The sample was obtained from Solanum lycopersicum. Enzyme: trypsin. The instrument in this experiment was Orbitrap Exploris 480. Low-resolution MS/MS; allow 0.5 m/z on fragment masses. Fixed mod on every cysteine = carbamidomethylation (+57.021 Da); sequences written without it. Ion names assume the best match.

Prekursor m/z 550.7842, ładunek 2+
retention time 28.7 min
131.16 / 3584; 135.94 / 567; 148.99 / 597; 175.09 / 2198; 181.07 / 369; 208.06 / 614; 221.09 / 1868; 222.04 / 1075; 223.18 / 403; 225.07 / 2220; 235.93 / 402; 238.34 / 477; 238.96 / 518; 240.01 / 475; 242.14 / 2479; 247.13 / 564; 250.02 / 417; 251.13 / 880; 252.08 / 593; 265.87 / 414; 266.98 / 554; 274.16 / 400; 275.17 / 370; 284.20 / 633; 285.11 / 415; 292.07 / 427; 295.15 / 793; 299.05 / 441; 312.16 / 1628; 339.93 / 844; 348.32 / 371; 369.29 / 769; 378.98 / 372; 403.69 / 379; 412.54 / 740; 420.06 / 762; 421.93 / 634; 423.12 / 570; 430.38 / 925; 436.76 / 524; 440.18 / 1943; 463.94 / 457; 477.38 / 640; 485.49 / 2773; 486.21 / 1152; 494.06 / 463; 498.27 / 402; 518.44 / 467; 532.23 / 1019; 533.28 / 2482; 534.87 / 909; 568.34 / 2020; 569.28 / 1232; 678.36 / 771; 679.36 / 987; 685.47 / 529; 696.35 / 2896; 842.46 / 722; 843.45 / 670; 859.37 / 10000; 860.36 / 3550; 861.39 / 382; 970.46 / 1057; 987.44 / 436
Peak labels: y1 175.09, y2 312.16, y3 440.18, y4 568.34, y5 696.35, y6 859.37, y6^2 430.38, y7 987.44, b2 242.14, b4 533.28, y2-NH3 295.15, y5-H2O 678.36, y5-NH3 679.36, y6-NH3 842.46, y7-NH3 970.46, b2-NH3 225.07, y6 M+1 860.36
Candidates, best first: {"LQYQQQHR": "very strong"}
Modified residues: none | Molecular formula: C47H73N17O14 | Bonds covered: 7 of 7 | Source protein: Cupin type-1 domain-containing protein (LOC101253426, A0A3Q7I7H2) | Protein positions: 32-39 | Neutral mass: 1099.554 Da